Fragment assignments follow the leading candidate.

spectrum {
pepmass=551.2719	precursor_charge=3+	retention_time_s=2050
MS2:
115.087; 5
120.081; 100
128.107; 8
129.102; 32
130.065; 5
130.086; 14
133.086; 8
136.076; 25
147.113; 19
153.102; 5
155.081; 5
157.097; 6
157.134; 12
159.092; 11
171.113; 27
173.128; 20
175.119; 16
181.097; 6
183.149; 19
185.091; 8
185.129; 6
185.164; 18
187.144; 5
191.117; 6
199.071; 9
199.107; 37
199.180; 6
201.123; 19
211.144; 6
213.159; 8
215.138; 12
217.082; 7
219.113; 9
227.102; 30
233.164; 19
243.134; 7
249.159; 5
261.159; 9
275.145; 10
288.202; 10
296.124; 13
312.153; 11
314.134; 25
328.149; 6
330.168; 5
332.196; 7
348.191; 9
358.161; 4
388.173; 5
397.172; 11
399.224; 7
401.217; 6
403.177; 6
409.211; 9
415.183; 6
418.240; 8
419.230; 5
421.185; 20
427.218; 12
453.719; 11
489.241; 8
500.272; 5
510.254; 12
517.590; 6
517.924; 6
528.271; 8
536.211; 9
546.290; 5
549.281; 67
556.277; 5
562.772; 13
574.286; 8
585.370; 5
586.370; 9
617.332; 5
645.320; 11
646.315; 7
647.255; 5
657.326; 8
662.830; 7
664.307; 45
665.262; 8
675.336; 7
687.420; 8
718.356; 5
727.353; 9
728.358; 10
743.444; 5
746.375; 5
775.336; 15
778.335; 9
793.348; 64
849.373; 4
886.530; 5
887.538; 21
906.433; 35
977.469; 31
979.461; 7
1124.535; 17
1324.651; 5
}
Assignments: {"120.08": "imm(F)", "129.10": "y1-H2O", "130.09": "y1-NH3", "147.11": "y1", "157.13": "int AL-CO", "171.11": "a2", "173.13": "int SL-CO", "181.10": "b2-H2O", "185.13": "int AL", "191.12": "int FA-CO", "199.07": "int ES-H2O", "199.11": "b2", "201.12": "int SL", "215.14": "int LE-CO", "217.08": "int ES", "219.11": "int FA", "227.10": "int PE", "233.16": "int LF-CO", "243.13": "int LE", "261.16": "int LF", "275.15": "y4++", "296.12": "int PES-H2O", "312.15": "int ESL-H2O", "314.13": "int PES", "328.15": "b3", "330.17": "int ESL", "332.20": "int LFA", "348.19": "int SLF", "358.16": "int LED", "388.17": "y6-H2O++", "401.22": "y3-NH3", "403.18": "int DMR", "415.18": "b4", "418.24": "y3", "419.23": "int SLFA", "427.22": "int PESL", "453.72": "y7++", "489.24": "y8++", "500.27": "a5", "510.25": "b5-H2O", "517.59": "y13+++", "517.92": "y13+++ isotope", "528.27": "b5", "549.28": "y4", "562.77": "y9++", "574.29": "int PESLF", "645.32": "int PESLFA", "657.33": "b6-H2O", "662.83": "y11++", "664.31": "y5", "675.34": "b6", "727.35": "y12++", "728.36": "b7-H2O", "746.38": "b7", "775.34": "y6-H2O", "793.35": "y6", "906.43": "y7", "977.47": "y8", "1124.54": "y9", "1324.65": "y11"}
What it could be:
  TPESLFALEDMRDK [firm, 99%]
Elemental formula: C71H114N18O25S
Calculated monoisotopic mass: 1650.7923 Da
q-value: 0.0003
Protein match: Myosin-3 (MYO3, P36006)
Protein's organism: Saccharomyces cerevisiae
Neutral mass: 1650.794 Da

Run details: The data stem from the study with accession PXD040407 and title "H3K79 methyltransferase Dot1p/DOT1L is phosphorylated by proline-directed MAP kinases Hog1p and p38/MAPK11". The sample originates from Saccharomyces cerevisiae. Sample details: material: purified Dot1p protein (gel band). Enzymatic digestion was performed using trypsin. Note that the instrument was Q Exactive HF.